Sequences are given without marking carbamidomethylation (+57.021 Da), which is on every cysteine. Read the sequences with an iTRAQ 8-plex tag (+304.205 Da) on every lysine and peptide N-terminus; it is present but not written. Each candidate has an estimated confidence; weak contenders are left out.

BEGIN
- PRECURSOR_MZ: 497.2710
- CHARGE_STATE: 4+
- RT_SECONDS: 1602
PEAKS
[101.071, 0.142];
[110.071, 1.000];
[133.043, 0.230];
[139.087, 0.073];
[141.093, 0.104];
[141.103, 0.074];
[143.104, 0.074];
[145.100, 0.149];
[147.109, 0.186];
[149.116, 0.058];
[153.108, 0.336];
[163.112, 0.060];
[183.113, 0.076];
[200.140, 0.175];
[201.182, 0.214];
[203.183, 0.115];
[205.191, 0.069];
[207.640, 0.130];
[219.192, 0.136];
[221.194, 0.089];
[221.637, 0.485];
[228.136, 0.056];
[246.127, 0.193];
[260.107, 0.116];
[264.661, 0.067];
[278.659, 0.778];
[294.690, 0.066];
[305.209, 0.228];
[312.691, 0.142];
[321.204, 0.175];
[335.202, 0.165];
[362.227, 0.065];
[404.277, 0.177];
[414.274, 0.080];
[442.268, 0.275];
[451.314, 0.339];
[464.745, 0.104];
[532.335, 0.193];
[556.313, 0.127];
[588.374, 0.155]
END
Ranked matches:
1) HNIVCLQNDHK (0.99)
Modified residues: only the fixed ones | Molecular formula: C71[13C]14H140N26[15N]2O24S | Calculated monoisotopic mass: 1985.0726 Da | Mass error: -8.9 ppm | Bond coverage: 6 of 10 | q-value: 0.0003 | Observed mass: 1985.055 Da
Fragment ions:
mz,ion
451.31,y1
588.37,y2
294.69,y2++
442.27,b1
221.64,b1++
556.31,b2
278.66,b2++
335.20,b3++
464.75,b5++
414.27,a1
101.07,immonium Q
110.07,immonium H
133.04,immonium C(cam)
305.21,whole tag

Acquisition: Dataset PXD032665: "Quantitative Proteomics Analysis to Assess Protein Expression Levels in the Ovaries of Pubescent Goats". Origin (species): Capra hircus. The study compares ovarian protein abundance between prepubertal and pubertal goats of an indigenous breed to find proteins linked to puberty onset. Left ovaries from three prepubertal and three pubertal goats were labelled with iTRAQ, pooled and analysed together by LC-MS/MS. The proteins had been digested by trypsin. The measurements were made on Q Exactive HF.